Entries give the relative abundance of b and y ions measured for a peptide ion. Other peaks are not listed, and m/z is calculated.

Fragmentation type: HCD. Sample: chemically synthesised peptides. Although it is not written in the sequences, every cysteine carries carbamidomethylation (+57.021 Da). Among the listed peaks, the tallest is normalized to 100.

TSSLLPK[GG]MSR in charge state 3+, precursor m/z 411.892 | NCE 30
175.119 11 y1+
189.087 13 b2+
262.151 12 y2+
276.119 5 b3+
366.695 100 y5++
389.203 5 b4+
393.191 26 y3+
423.237 9 y6++
502.287 3 b5+
635.329 16 y4+
732.382 73 y5+
845.466 12 y6+

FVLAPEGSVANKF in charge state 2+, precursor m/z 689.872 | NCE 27
166.086 1 y1+
247.144 100 b2+
294.181 5 y2+
360.228 82 b3+
408.224 4 y3+
431.265 24 b4+
474.743 59 y9++
479.261 7 y4+
510.261 9 y10++
566.803 2 y11++
578.330 2 y5+
665.362 1 y6+
722.383 6 y7+
851.426 3 y8+
948.479 80 y9+
1019.516 21 y10+
1132.600 22 y11+

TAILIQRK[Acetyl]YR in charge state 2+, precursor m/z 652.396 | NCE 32
173.092 57 b2+
175.119 57 y1+
286.176 100 b3+
338.182 13 y2+
396.727 4 y5++
399.260 45 b4+
453.269 4 y6++
483.808 3 b8++
508.288 20 y3+
509.811 15 y7++
512.344 5 b5+
566.353 14 y8++
601.872 17 y9++
664.389 3 y4+
792.448 5 y5+
796.504 9 b7+
905.532 5 y6+
966.609 10 b8+
1018.616 6 y7+
1129.673 38 b9+

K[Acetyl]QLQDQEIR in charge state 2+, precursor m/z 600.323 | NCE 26
175.119 9 y1+
288.203 12 y2+
299.171 59 b2+
412.255 19 b3+
417.246 6 y3+
515.270 2 y8++
540.314 4 b4+
545.304 12 y4+
655.341 4 b5+
660.331 23 y5+
783.400 1 b6+
788.390 40 y6+
901.474 100 y7+
912.442 4 b7+
1025.526 2 b8+
1029.532 14 y8+

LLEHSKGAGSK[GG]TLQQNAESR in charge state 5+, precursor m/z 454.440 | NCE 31
175.119 17 y1+
227.175 18 b2+
231.619 5 y4++
262.151 100 y2+
356.218 3 b3+
383.216 4 b7++
391.194 81 y3+
408.223 3 b11+++
416.699 2 y7++
418.735 3 b8++
441.905 6 b12+++
462.231 46 y4+
479.600 8 b13+++
490.762 5 b10++
493.277 6 b4+
522.286 9 b14+++
564.972 2 b15+++
576.274 29 y5+
580.309 4 b5+
611.831 7 b11++
662.354 14 b12++
704.332 10 y6+
708.404 4 b6+
718.896 8 b13++
782.926 6 b14++
832.391 2 y7+
836.462 2 b8+
893.484 2 b9+
980.516 2 b10+